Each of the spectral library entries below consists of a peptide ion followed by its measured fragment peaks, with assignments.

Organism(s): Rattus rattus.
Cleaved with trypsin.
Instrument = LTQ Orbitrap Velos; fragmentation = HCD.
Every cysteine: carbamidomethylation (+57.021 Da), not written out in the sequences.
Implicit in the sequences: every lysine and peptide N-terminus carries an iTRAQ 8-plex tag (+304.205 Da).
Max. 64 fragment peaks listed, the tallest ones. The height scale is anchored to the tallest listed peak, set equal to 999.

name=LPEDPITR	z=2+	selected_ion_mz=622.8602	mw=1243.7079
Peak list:
(100.051,30) / (112.087,66) [Imm-R-NH3] /
(130.098,38) / (139.087,46) /
(141.094,104) / (143.101,92) /
(144.077,130) / (145.102,95) /
(147.110,85) / (149.117,39) /
(156.121,27) / (157.099,30) /
(157.108,32) [y1-H2O] / (158.093,202) [y1-NH3] /
(159.104,47) / (161.111,50) /
(163.111,62) / (165.118,22) /
(166.123,66) / (171.113,25) /
(175.119,560) [y1] / (183.150,725) [int(PI-CO)] /
(185.092,29) [int(DP-CO)] / (187.144,26) [int(IT-CO)] /
(194.118,30) / (196.061,33) /
(199.108,91) [int(PE-CO)] / (201.185,117) /
(203.184,71) / (205.190,36) /
(211.144,272) [int(PI)] / (213.087,60) [int(DP)] /
(215.114,38) / (215.139,75) [int(IT)] /
(216.134,99) / (227.103,67) [int(PE)] /
(234.146,24) / (241.130,49) /
(245.077,23) [int(ED)] / (255.147,26) /
(259.141,375) [y2-NH3] / (268.166,34) /
(276.167,137) [y2] / (294.182,46) [int(PIT-H2O)] /
(304.225,213) / (305.210,47) [intact tag] /
(311.208,28) / (312.192,116) [int(PIT)] /
(324.120,47) [int(PED-H2O)] / (329.218,27) /
(342.130,328) [int(PED)] / (356.194,38) /
(372.225,60) [y3-NH3] / (389.251,32) [y3] /
(390.299,45) [a1] / (409.208,21) /
(418.294,130) [b1] / (439.183,48) [int(PEDP)] /
(442.278,58) / (452.249,27) /
(468.295,66) [y4-H2O] / (469.278,170) [y4-NH3] /
(486.305,999) [y4] / (524.275,31)
Conf.: 99%

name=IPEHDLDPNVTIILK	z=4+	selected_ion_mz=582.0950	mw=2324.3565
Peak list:
(110.071,63) [Imm-H] / (139.087,33) /
(141.094,62) / (143.101,51) /
(145.102,75) / (147.110,46) /
(149.117,41) / (183.112,31) /
(184.108,43) [int(PN-CO)] / (187.144,62) [int(TI-CO)] /
(199.180,85) [int(II-CO)] / (201.184,136) /
(203.184,99) / (205.191,61) /
(212.103,244) [int(PN)] / (215.138,40) [int(TI)] /
(219.194,152) / (221.194,94) /
(223.201,60) / (227.175,32) [int(II)] /
(266.150,45) / (282.702,37) [y2(2+)] /
(305.209,182) [intact tag] / (311.171,58) [int(PNV)] /
(346.216,40) / (377.182,141) /
(390.299,99) [a1] / (391.227,65) [b4(2+)] /
(394.208,174) / (417.288,36) /
(418.293,999) [b1] / (445.120,34) /
(448.741,251) [b5(2+)] / (451.315,668) [y1] /
(479.191,72) [int(PEHD)] / (481.205,81) [int(HDLD)] /
(500.925,100) / (505.284,118) [b6(2+)] /
(553.366,31) / (553.791,49) [b7-H2O(2+)] /
(562.299,44) / (562.797,978) [b7(2+)] /
(564.399,441) [y2] / (592.277,43) [int(PEHDL)] /
(611.322,97) [b8(2+)] / (644.389,73) [b3] /
(645.832,35) / (654.349,90) /
(667.839,32) / (668.344,554) [b9(2+)] /
(677.483,250) [y3] / (689.284,41) /
(703.880,49) / (707.299,365) [int(PEHDLD)] /
(717.881,78) [b10(2+)] / (750.893,39) /
(759.397,204) [b11-H2O(2+)] / (790.564,59) [y4] /
(896.475,52) [b5] / (918.396,87) /
(1009.564,56) [b6] / (1017.463,31) /
(1100.507,77) / (1124.585,253) [b7]
Conf.: 99%

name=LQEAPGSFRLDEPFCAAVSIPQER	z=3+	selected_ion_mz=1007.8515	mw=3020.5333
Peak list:
(112.087,102) [Imm-R-NH3] / (133.043,107) [Imm-C(cam)] /
(139.087,111) / (141.094,249) /
(143.101,240) / (145.107,253) /
(147.109,216) / (155.082,96) [int(PG)] /
(158.093,167) [y1-NH3] / (159.104,112) /
(161.111,127) / (163.111,106) /
(175.119,847) [y1] / (198.124,104) [int(PQ-CO)] /
(201.184,569) / (203.184,369) /
(205.190,129) / (217.134,188) [int(PF-CO)] /
(219.194,189) / (221.194,94) /
(226.119,602) [int(PQ)] / (240.098,101) [int(QE-H2O)] /
(241.082,94) / (242.114,113) [int(PGS)] /
(242.150,138) [int(AAV)] / (245.129,94) [int(PF)] /
(258.109,145) [int(QE)] / (269.124,98) /
(303.112,144) [int(CAA)] / (304.161,121) [y2] /
(304.226,299) / (305.210,285) [intact tag] /
(328.169,121) / (355.161,321) [int(PQE)] /
(372.189,97) / (390.299,266) [a1] /
(397.183,110) / (405.159,141) [int(PFC)] /
(418.294,999) [b1] / (469.241,132) /
(495.220,200) / (512.246,603) [y4-NH3] /
(518.359,101) [a2] / (528.256,268) /
(529.273,930) [y4] / (546.353,429) [b2] /
(547.234,104) [int(PFCAA)] / (642.360,120) [y5] /
(647.400,134) [a3] / (675.396,490) [b3] /
(729.393,323) [y6] / (746.433,274) [b4] /
(756.369,180) / (759.915,104) [b11(2+)] /
(773.394,191) / (828.463,156) [y7] /
(844.435,152) / (899.493,169) [y8] /
(970.534,180) [y9] / (973.475,96) /
(1130.566,116) [y10] / (1174.585,112) /
(1214.620,143) / (1374.683,253) [y12]
Conf.: 99%

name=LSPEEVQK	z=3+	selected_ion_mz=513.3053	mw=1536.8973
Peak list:
(101.071,106) [Imm-Q] / (102.055,270) [Imm-E] /
(129.102,61) / (130.086,61) /
(139.087,76) / (141.094,162) /
(143.101,159) / (145.103,155) /
(147.109,167) / (149.117,78) /
(153.108,96) / (157.097,88) [int(SP-CO)] /
(159.104,51) / (161.110,46) /
(163.111,58) / (183.113,125) /
(185.092,73) [int(SP)] / (187.126,58) /
(188.110,45) / (199.108,208) [int(PE-CO)] /
(201.124,69) / (201.184,460) /
(203.184,321) / (205.190,160) /
(211.108,61) / (215.121,54) /
(219.194,283) / (221.194,182) /
(223.201,93) / (227.103,372) [int(PE)] /
(228.134,41) [int(VQ)] / (233.131,64) /
(241.082,45) [int(EE-H2O)] / (258.145,95) /
(259.092,66) [int(EE)] / (278.690,80) /
(281.185,250) / (296.149,44) /
(298.158,116) / (304.226,80) /
(305.209,242) [intact tag] / (314.135,72) [int(SPE)] /
(338.134,56) [int(PEE-H2O)] / (342.156,46) /
(344.164,122) / (356.145,275) [int(PEE)] /
(390.298,168) [a1] / (418.294,999) [b1] /
(443.176,47) [int(SPEE)] / (445.120,62) /
(451.315,630) [y1] / (475.316,76) /
(477.330,174) [a2] / (487.315,821) [b2-H2O] /
(505.325,801) [b2] / (561.363,144) [y2-H2O] /
(562.347,410) [y2-NH3] / (579.373,174) [y2] /
(678.444,62) [y3] / (703.427,109) [a4] /
(731.421,400) [b4] / (832.469,124) [a5] /
(860.463,305) [b5] / (959.533,36) [b6]
Conf.: 99%

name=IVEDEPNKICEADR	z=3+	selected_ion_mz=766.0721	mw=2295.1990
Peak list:
(102.055,67) [Imm-E] / (112.087,53) [Imm-R-NH3] /
(139.086,96) / (141.094,146) /
(143.101,159) / (145.102,200) /
(147.109,115) / (149.116,54) /
(157.098,52) / (158.092,82) [y1-NH3] /
(159.104,117) / (161.111,106) /
(163.111,161) / (165.119,45) /
(168.138,63) / (175.119,693) [y1] /
(185.165,60) / (188.110,41) /
(188.153,34) / (190.125,39) /
(201.124,32) / (201.184,581) /
(203.184,297) / (205.191,175) /
(212.102,78) / (219.194,189) /
(221.194,69) / (223.201,46) /
(227.066,57) / (229.115,36) /
(245.078,54) / (255.110,39) /
(262.085,34) / (273.120,46) [y2-NH3] /
(290.081,35) / (290.147,46) [y2] /
(304.228,107) / (305.209,202) [intact tag] /
(315.147,37) / (322.702,34) /
(344.149,48) [y3-NH3] / (361.115,45) [int(CEA)] /
(361.184,162) [y3] / (388.278,32) /
(390.298,165) [a1] / (418.294,646) [b1] /
(426.216,50) / (429.089,193) /
(445.120,999) / (489.365,33) [a2] /
(490.225,98) [y4] / (517.359,163) [b2] /
(633.234,50) [y5-NH3] / (646.405,98) [b3] /
(650.256,310) [y5] / (703.874,69) [y9(2+)] /
(761.432,181) [b4] / (763.340,222) [y6] /
(773.322,36) / (890.478,66) [b5] /
(891.449,45) / (1102.529,107) /
(1188.563,35) / (1231.561,38)
Conf.: 99%

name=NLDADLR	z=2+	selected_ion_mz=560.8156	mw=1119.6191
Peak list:
(112.087,28) [Imm-R-NH3] / (141.094,28) /
(143.101,29) / (145.102,27) /
(147.109,27) / (156.113,96) /
(157.108,20) [y1-H2O] / (158.092,111) [y1-NH3] /
(158.118,46) / (159.104,24) /
(161.111,36) / (163.111,29) /
(175.119,432) [y1] / (183.113,17) /
(186.076,30) / (187.071,23) [int(DA)] /
(188.128,18) / (200.139,35) /
(201.124,43) / (201.184,85) /
(203.184,59) / (205.191,30) /
(219.194,28) / (221.194,20) /
(228.134,27) / (228.172,15) /
(229.118,32) [y4-NH3(2+)] / (229.155,21) /
(253.166,28) / (254.150,15) /
(270.193,19) [y2-H2O] / (271.177,132) [y2-NH3] /
(288.203,999) [y2] / (289.161,20) /
(302.099,32) [int(DAD)] / (305.209,18) [intact tag] /
(343.159,16) / (374.231,15) /
(386.203,16) [y3-NH3] / (388.230,15) /
(391.258,26) [a1] / (419.253,196) [b1] /
(420.230,17) / (429.089,117) /
(429.181,15) / (441.218,14) /
(444.252,19) / (444.583,263) /
(444.918,181) / (445.120,519) /
(445.239,42) / (451.316,16) /
(474.267,86) [y4] / (504.342,27) [a2] /
(532.337,34) [b2] / (588.349,16) /
(589.297,23) [y5] / (630.336,16) [b3-NH3] /
(647.364,96) [b3] / (678.319,31) /
(718.397,15) [b4] / (799.393,21) /
(816.419,55) [b5-NH3] / (833.428,42) [b5]
Conf.: 99%